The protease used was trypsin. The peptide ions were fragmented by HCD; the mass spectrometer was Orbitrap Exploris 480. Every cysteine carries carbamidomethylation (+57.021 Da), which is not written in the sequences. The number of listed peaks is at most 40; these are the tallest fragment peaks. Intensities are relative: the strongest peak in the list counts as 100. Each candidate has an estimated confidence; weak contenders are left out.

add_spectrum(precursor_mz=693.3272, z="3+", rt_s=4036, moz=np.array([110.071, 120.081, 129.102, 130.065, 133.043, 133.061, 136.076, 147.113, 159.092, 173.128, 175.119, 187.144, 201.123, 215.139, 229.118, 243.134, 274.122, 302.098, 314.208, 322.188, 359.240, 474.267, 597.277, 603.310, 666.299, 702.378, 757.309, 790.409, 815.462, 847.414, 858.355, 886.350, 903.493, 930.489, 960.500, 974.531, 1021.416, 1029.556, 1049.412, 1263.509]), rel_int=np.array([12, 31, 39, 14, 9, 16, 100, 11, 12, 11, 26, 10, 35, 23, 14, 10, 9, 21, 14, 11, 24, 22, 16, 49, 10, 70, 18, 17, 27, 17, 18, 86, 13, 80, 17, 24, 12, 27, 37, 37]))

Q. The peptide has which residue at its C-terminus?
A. R (arginine).

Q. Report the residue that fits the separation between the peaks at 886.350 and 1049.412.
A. Spacing 163.062 -> tyrosine (Y), residue mass 163.063.

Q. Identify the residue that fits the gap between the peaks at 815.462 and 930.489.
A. For a gap of 115.027, the match is aspartate (D), with residue mass 115.027.

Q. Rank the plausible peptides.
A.
* RYYGGCEYVDIVEDLAR (prob. 0.99)

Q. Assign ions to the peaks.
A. C(cam) immonium = 133.043, Y immonium = 136.076, y1 = 175.119, internal-DI-CO = 201.123, internal-DI = 229.118, y3 = 359.240, y4 = 474.267, b5 = 597.277, y5 = 603.310, y6 = 702.378, b6 = 757.309, y7 = 815.462, a7 = 858.355, b7 = 886.350, y8 = 930.489, a8 = 1021.416, y9 = 1029.556, b8 = 1049.412, b10 = 1263.509

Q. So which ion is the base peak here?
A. You are looking at Y immonium at m/z 136.076, which corresponds to the immonium ion of tyrosine.

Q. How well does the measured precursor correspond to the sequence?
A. From the calculated m/z, 693.3264, an error of +1.1 ppm follows.

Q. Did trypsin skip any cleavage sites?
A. Total missed: 1 (after R1).